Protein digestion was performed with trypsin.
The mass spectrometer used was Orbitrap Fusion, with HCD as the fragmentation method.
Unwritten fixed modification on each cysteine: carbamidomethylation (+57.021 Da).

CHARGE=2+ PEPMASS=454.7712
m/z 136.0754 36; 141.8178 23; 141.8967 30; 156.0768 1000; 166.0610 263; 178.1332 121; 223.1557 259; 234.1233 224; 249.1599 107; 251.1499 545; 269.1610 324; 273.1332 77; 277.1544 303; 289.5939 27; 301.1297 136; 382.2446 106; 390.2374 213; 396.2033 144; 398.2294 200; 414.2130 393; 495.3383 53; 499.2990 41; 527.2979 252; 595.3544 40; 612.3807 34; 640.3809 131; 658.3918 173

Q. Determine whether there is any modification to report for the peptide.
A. No reportable modification.

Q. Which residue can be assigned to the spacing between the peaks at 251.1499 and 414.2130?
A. It works out to 163.0631, which fits tyrosine (Y) (residue mass 163.0633).

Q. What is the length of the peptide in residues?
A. A total of 7 residues.

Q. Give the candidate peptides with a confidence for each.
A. LHYLLLH
Reliability: 99%
Next best: none close

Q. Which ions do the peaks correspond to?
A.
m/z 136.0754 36 imm(Y); 141.8178 23 ?; 141.8967 30 ?; 156.0768 1000 y1; 166.0610 263 ?; 178.1332 121 ?; 223.1557 259 a2; 234.1233 224 ?; 249.1599 107 int YL-CO; 251.1499 545 b2; 269.1610 324 y2; 273.1332 77 int HY-CO; 277.1544 303 int YL; 289.5939 27 ?; 301.1297 136 int HY; 382.2446 106 y3; 390.2374 213 int YLL; 396.2033 144 b3-H2O; 398.2294 200 y6++; 414.2130 393 b3; 495.3383 53 ?; 499.2990 41 a4; 527.2979 252 b4; 595.3544 40 ?; 612.3807 34 ?; 640.3809 131 b5; 658.3918 173 y5

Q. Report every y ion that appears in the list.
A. y1, y2, y3, y5 and y6.